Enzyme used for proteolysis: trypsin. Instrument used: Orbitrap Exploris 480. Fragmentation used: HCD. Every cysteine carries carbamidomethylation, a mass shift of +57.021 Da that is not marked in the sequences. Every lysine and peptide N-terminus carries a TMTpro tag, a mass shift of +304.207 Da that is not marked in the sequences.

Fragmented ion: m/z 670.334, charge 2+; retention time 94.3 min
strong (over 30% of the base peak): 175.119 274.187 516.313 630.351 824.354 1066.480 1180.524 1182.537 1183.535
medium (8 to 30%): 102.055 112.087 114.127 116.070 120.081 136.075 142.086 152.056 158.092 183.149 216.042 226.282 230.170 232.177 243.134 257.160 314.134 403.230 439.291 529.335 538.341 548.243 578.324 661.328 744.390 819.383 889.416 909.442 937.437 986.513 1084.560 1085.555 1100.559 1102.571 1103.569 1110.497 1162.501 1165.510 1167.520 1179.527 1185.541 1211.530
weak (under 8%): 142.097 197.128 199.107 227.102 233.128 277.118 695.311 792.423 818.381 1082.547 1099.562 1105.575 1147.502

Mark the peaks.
{"immonium E": 102.055, "immonium R-NH3": 112.087, "immonium F": 120.081, "immonium Y": 136.075, "y1-NH3": 158.092, "y1": 175.119, "immonium Y(ph)": 216.042, "y2-NH3": 257.160, "y2": 274.187, "y3": 403.230, "y4": 516.313, "b1": 548.243, "prec-H2O++": 661.328, "b2": 695.311, "y6": 792.423, "b3": 824.354, "a4": 909.442, "b4": 937.437, "b5": 1066.480}

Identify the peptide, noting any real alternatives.
1. Y[Phospho]FELEVR (confidence 0.99)

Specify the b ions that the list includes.
b1, b2, b3, b4 and b5.

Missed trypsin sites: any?
Missed cleavages: none.